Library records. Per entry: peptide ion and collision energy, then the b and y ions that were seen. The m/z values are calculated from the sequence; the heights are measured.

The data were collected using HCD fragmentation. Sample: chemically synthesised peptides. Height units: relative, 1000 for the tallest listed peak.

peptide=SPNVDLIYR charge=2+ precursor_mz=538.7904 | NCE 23
#1 175.119  50 <y1+>
#2 185.092  230 <b2+>
#3 299.135  140 <b3+>
#4 338.182  140 <y2+>
#5 398.203  320 <b4+>
#6 446.748  130 <y7++>
#7 451.266  140 <y3+>
#8 495.274  830 <y8++>
#9 513.230  110 <b5+>
#10 564.350  190 <y4+>
#11 626.314  70 <b6+>
#12 679.377  1000 <y5+>
#13 739.398  50 <b7+>
#14 778.446  320 <y6+>
#15 892.489  500 <y7+>
#16 902.462  20 <b8+>
#17 989.541  20 <y8+>

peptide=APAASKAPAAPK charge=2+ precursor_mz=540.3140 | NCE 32
#1 147.113  90 <y1+>
#2 169.097  350 <b2+>
#3 240.134  360 <b3+>
#4 244.166  830 <y2+>
#5 311.171  200 <b4+>
#6 315.203  70 <y3+>
#7 383.216  30 <b9++>
#8 385.232  30 <y8++>
#9 398.203  60 <b5+>
#10 418.735  10 <b10++>
#11 420.751  150 <y9++>
#12 456.269  170 <y10++>
#13 467.261  40 <b11++>
#14 483.293  270 <y5+>
#15 504.795  1000 <y11++>
#16 526.298  210 <b6+>
#17 554.330  240 <y6+>
#18 597.336  210 <b7+>
#19 682.425  140 <y7+>
#20 694.388  40 <b8+>
#21 765.425  150 <b9+>
#22 769.457  390 <y8+>
#23 836.462  390 <b10+>
#24 840.494  320 <y9+>
#25 911.531  420 <y10+>
#26 1008.584  40 <y11+>

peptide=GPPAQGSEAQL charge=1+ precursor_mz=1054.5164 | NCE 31
#1 155.081  380 <b2+>
#2 252.134  300 <b3+>
#3 323.171  430 <b4+>
#4 451.230  1000 <b5+>
#5 508.251  270 <b6+>
#6 724.326  490 <b8+>
#7 732.352  280 <y7+>
#8 795.363  590 <b9+>
#9 900.442  320 <y9+>
#10 923.422  330 <b10+>

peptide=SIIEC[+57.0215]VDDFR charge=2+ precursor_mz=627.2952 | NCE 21
#1 175.119  30 <y1+>
#2 201.123  540 <b2+>
#3 314.207  250 <b3+>
#4 322.187  150 <y2+>
#5 406.174  40 <y6++>
#6 437.214  40 <y3+>
#7 443.250  140 <b4+>
#8 470.695  70 <y7++>
#9 527.237  1000 <y8++>
#10 552.241  200 <y4+>
#11 583.779  30 <y9++>
#12 603.281  50 <b5+>
#13 651.310  160 <y5+>
#14 702.349  40 <b6+>
#15 811.340  520 <y6+>
#16 817.376  10 <b7+>
#17 932.403  40 <b8+>
#18 940.383  710 <y7+>
#19 1053.467  630 <y8+>

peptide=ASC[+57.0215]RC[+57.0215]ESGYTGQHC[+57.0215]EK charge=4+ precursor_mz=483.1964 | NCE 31
#1 147.113  130 <y1+>
#2 159.076  310 <b2+>
#3 276.155  30 <y2+>
#4 287.126  80 <y4++>
#5 379.666  260 <y6++>
#6 382.644  30 <b6++>
#7 430.190  510 <y7++>
#8 436.186  280 <y3+>
#9 475.208  30 <b4+>
#10 511.722  250 <y8++>
#11 536.203  30 <b9++>
#12 537.893  100 <y13+++>
#13 540.232  390 <y9++>
#14 573.245  410 <y4+>
#15 583.748  470 <y10++>
#16 591.236  810 <y14+++>
#17 615.237  40 <b11++>
#18 620.247  1000 <y15+++>
#19 648.270  40 <y11++>
#20 701.304  110 <y5+>
#21 758.325  710 <y6+>
#22 764.281  70 <b6+>
#23 859.373  640 <y7+>
#24 908.335  40 <b8+>
#25 1022.436  70 <y8+>
#26 1079.458  60 <y9+>

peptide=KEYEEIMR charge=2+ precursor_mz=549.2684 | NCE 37
#1 175.119  260 <y1+>
#2 258.145  80 <b2+>
#3 306.159  70 <y2+>
#4 419.243  170 <y3+>
#5 421.208  10 <b3+>
#6 548.286  260 <y4+>
#7 677.329  270 <y5+>
#8 840.392  1000 <y6+>
#9 969.435  840 <y7+>

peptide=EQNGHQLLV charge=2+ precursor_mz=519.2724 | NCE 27
#1 118.086  500 <y1+>
#2 231.170  569 <y2+>
#3 258.108  139 <b2+>
#4 347.649  153 <b6++>
#5 404.191  486 <b7++>
#6 454.751  28 <y8++>
#7 460.733  292 <b8++>
#8 566.232  56 <b5+>
#9 609.372  28 <y5+>
#10 666.393  69 <y6+>
#11 694.290  236 <b6+>
#12 780.436  264 <y7+>
#13 807.374  1000 <b7+>
#14 920.458  375 <b8+>

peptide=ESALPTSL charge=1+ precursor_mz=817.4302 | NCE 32
#1 132.102  20 <y1+>
#2 217.082  20 <b2+>
#3 219.134  100 <y2+>
#4 288.119  280 <b3+>
#5 320.182  90 <y3+>
#6 401.203  40 <b4+>
#7 417.234  1000 <y4+>
#8 530.318  60 <y5+>

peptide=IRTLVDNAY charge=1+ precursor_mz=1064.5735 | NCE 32
#1 270.192  50 <b2+>
#2 371.240  40 <b3+>
#3 484.324  20 <b4+>
#4 583.393  50 <b5+>
#5 698.420  1000 <b6+>
#6 812.462  70 <b7+>
#7 883.500  60 <b8+>
#8 951.489  10 <y8+>

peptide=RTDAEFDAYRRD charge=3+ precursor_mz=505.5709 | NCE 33
#1 290.146  20 <y2+>
#2 305.159  10 <y4++>
#3 340.677  1000 <y5++>
#4 373.183  130 <b3+>
#5 398.191  20 <y6++>
#6 444.220  90 <b4+>
#7 471.725  230 <y7++>
#8 571.765  210 <y9++>
#9 573.263  270 <b5+>
#10 613.283  20 <b10++>
#11 629.278  50 <y10++>
#12 679.802  100 <y11++>
#13 720.331  30 <b6+>
#14 835.358  250 <b7+>
#15 906.395  10 <b8+>

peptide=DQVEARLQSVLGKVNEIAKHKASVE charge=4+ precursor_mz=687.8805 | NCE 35
#1 148.060  250 <y1+>
#2 244.093  1000 <b2+>
#3 247.129  60 <y2+>
#4 335.680  40 <y6++>
#5 343.161  120 <b3+>
#6 405.198  20 <y4+>
#7 435.246  20 <y8++>
#8 470.746  20 <b8++>
#9 472.204  10 <b4+>
#10 491.788  10 <y9++>
#11 503.951  30 <y14+++>
#12 514.262  20 <b9++>
#13 533.293  70 <y5+>
#14 541.646  40 <y15+++>
#15 603.679  10 <y17+++>
#16 613.330  30 <y11++>
#17 620.338  10 <b11++>
#18 662.865  50 <y12++>
#19 670.352  120 <y6+>
#20 699.342  10 <b6+>
#21 712.896  20 <b13++>
#22 726.912  30 <y13++>
#23 736.094  30 <y20+++>
#24 755.423  200 <y14++>
#25 759.773  330 <y21+++>
#26 762.431  20 <b14++>
#27 782.108  20 <b21+++>
#28 798.447  50 <y7+>
#29 802.787  520 <y22+++>
#30 811.965  130 <y15++>
#31 834.798  20 <b23+++>
#32 835.810  430 <y23+++>
#33 861.499  30 <y16++>
#34 869.484  70 <y8+>
#35 883.973  20 <b16++>
#36 905.015  40 <y17++>
#37 940.485  20 <b8+>
#38 982.568  30 <y9+>
#39 1027.517  30 <b9+>
#40 1126.585  20 <b10+>
#41 1225.654  20 <y11+>

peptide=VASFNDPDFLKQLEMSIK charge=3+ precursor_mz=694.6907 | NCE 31
#1 147.113  130 <y1+>
#2 171.113  520 <b2+>
#3 258.145  130 <b3+>
#4 260.197  80 <y2+>
#5 347.229  110 <y3+>
#6 478.269  130 <y4+>
#7 488.778  30 <y8++>
#8 545.320  10 <y9++>
#9 607.312  90 <y5+>
#10 618.855  80 <y10++>
#11 634.283  10 <b6+>
#12 676.368  30 <y11++>
#13 720.396  90 <y6+>
#14 724.895  1000 <y12++>
#15 782.408  160 <y13++>
#16 839.429  380 <y14++>
#17 848.455  160 <y7+>
#18 912.964  200 <y15++>
#19 956.480  570 <y16++>
#20 976.550  120 <y8+>
#21 991.998  230 <y17++>
#22 1089.634  50 <y9+>
#23 1236.702  40 <y10+>
#24 1351.729  10 <y11+>
#25 1448.782  100 <y12+>
#26 1563.809  10 <y13+>

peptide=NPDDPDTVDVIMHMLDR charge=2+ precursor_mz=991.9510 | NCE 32
#1 175.119  490 <y1+>
#2 212.103  380 <b2+>
#3 290.146  110 <y2+>
#4 327.130  110 <b3+>
#5 403.230  170 <y3+>
#6 442.157  640 <b4+>
#7 534.270  290 <y4+>
#8 665.336  150 <y11++>
#9 671.329  540 <y5+>
#10 755.284  50 <b7+>
#11 771.376  870 <y13++>
#12 802.370  620 <y6+>
#13 828.890  170 <y14++>
#14 854.353  40 <b8+>
#15 886.403  60 <y15++>
#16 915.454  590 <y7+>
#17 934.930  300 <y16++>
#18 969.380  50 <b9+>
#19 1014.522  460 <y8+>
#20 1068.448  40 <b10+>
#21 1129.549  790 <y9+>
#22 1228.618  300 <y10+>
#23 1329.665  290 <y11+>
#24 1444.692  120 <y12+>
#25 1541.745  1000 <y13+>
#26 1656.772  140 <y14+>
#27 1771.799  40 <y15+>